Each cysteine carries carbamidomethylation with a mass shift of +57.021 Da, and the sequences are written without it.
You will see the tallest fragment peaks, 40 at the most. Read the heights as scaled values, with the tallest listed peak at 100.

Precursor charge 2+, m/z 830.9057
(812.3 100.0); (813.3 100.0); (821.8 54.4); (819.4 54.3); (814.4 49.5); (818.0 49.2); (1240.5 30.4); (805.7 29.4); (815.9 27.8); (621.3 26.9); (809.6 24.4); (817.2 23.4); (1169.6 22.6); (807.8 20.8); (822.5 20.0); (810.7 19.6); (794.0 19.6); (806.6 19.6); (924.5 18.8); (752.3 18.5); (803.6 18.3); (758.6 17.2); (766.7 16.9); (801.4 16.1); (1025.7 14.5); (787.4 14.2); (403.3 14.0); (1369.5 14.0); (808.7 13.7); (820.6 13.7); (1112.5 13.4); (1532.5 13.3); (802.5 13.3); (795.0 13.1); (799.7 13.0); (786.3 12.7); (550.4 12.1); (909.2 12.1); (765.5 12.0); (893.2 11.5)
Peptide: KYEAGSTTAMAFAGQK (99%)
Elemental formula: C72H113N19O24S | Calculated monoisotopic mass: 1659.7927 Da | Precursor mass error: +2.5 ppm | Intensity explained: 21% | Bonds covered: 8 of 15 | Protein match: RQC trigger complex helicase SLH1 (SLH1, P53327) | Residues: 218-233 | Protein's organism: Saccharomyces cerevisiae | Measured neutral mass: 1659.797 Da
Interpreted peaks:
y4 403.3
y5 +F 550.4
y6 +A 621.3
y7 +M 752.3
y9 +TA 924.5
y11 +ST 1112.5
y12 +G 1169.6
y13 +A 1240.5
parent-H2O(2+) 821.8

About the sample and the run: organism=Saccharomyces cerevisiae. The study seeks yeast proteins whose older copies are preferentially retained by mother cells at division, which may contribute to replicative aging. Virgin G1 cells were grown through one synchronized cycle while newly synthesized proteins were labelled with stable-isotope amino acids; mother and daughter cells were then separated and their proteomes analysed in three datasets, each fractionated. Sample details: run type: fraction series; material: mother cells; time: one synchronized cell cycle from virgin G1 cells; fraction: 22. The proteins were cleaved with trypsin. Spectra were acquired on LTQ Orbitrap. The fragment scans are low resolution (about ±0.5 m/z).